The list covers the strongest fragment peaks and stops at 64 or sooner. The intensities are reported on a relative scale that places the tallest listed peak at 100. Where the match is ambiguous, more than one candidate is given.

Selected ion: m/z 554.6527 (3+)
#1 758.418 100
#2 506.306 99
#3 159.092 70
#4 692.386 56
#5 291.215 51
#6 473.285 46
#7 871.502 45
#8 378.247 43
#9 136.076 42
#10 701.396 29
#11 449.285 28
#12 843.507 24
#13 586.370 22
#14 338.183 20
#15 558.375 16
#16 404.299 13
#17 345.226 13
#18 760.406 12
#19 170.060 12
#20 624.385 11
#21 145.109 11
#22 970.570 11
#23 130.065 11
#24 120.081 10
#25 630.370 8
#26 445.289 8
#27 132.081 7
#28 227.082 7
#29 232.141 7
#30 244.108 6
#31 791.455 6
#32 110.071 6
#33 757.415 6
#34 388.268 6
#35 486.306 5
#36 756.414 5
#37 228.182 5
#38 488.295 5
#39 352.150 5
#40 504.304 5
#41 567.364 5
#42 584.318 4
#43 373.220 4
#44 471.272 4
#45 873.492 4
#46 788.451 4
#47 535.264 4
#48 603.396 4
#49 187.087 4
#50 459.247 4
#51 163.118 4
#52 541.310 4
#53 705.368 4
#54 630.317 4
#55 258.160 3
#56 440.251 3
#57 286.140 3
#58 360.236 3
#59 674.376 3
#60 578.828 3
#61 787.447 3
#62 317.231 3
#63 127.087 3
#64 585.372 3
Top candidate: (itraq4)-SIQLDGLVWGASK(itraq4) (confident, 99%)
Modified residues: an iTRAQ 4-plex tag on the N-terminus and an iTRAQ 4-plex tag on K13; Backbone bonds with an ion: 12 of 12; Protein match: Elongation factor 1-delta (Eef1d, P57776); Stretches of unproven order: none
Fragment ions: 758.418 b6; 506.306 y4; 159.092 imm W; 692.386 y5; 291.215 y1; 473.285 b3; 871.502 b7; 378.247 y2; 701.396 b5; 449.285 y3; 843.507 a7; 586.370 b4; 338.183 y5-NH3++; 558.375 a4; 345.226 b2; 145.109 intact tag; 970.570 b8; 445.289 a3; 232.141 b1; 244.108 int WG; 791.455 y6; 488.295 y4-H2O; 286.140 int LDG; 360.236 y2-H2O; 674.376 y5-H2O; 317.231 a2

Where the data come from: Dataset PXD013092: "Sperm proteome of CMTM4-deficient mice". The sample originates from Mus musculus. Recorded for this sample: material: sperm; itraq mix: Cmtm4 knockout and wild type. Digested with trypsin. Instrument = Q Exactive.